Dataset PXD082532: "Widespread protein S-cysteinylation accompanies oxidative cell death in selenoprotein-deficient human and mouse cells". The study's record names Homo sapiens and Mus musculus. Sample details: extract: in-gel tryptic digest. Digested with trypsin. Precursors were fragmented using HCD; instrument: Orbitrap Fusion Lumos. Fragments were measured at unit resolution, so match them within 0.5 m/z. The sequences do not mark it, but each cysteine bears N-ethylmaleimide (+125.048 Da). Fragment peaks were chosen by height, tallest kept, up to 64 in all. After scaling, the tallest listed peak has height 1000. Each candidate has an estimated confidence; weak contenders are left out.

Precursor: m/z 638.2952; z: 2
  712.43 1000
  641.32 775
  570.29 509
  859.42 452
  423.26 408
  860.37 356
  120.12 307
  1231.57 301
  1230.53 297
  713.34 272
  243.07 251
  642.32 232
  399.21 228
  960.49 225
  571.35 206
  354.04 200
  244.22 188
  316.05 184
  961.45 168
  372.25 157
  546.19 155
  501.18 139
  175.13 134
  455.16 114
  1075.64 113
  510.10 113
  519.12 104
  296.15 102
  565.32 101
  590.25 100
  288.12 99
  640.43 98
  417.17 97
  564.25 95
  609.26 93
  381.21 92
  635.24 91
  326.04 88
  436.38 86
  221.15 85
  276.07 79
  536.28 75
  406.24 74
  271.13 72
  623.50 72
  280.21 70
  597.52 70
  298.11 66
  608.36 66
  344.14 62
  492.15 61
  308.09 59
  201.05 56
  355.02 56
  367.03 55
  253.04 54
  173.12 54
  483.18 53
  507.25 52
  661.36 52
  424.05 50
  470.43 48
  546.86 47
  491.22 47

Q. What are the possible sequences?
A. CSTFAAFFTR 0.99

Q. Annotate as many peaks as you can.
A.
- 712.43: y6
- 641.32: y5
- 570.29: y4
- 859.42: y7
- 423.26: y3
- 120.12: immonium F
- 713.34: y6 isotope
- 642.32: y5 isotope
- 399.21: b3-H2O
- 960.49: y8
- 571.35: y4 isotope
- 316.05: b2
- 961.45: y8 isotope
- 546.19: b4-H2O
- 175.13: y1
- 288.12: a2
- 417.17: b3
- 564.25: b4
- 635.24: b5
- 276.07: y2
- 536.28: a4
- 406.24: y3-NH3
- 298.11: b2-H2O
- 201.05: a1

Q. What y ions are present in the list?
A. y1, y2, y3, y4, y5, y6, y7 and y8.

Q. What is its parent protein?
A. Transketolase (TKT, P29401, Homo sapiens), residues 386 to 395; number of other genes with the same peptide: 1.

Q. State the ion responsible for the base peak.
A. m/z 712.43 corresponds to y6, i.e. the last 6 residues (AAFFTR), charge 1+.

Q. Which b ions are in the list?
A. b2, b3, b4 and b5.